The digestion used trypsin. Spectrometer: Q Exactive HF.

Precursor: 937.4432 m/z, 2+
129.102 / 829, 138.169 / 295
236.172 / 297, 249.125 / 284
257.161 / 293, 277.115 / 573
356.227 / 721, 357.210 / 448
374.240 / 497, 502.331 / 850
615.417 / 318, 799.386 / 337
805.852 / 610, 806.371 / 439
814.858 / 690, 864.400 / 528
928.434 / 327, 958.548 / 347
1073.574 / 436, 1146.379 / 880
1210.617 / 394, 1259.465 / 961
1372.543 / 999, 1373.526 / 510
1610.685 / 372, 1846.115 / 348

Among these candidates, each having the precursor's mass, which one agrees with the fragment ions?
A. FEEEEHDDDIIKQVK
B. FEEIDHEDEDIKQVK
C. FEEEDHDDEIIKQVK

A = FEEEEHDDDIIKQVK.

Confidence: 99%
Marked peaks: 129.10 (y1-H2O); 249.13 (a2); 257.16 (KQ internal); 277.12 (b2); 356.23 (y3-H2O); 357.21 (y3-NH3); 374.24 (y3); 502.33 (y4); 615.42 (y5); 799.39 (y13(2+)); 805.85 (b13-H2O(2+)); 814.86 (b13(2+)); 864.40 (b14(2+)); 928.43 (prec-H2O(2+)); 958.55 (y8); 1073.57 (y9); 1146.38 (b9); 1259.47 (b10); 1372.54 (b11); 1610.69 (b13-H2O)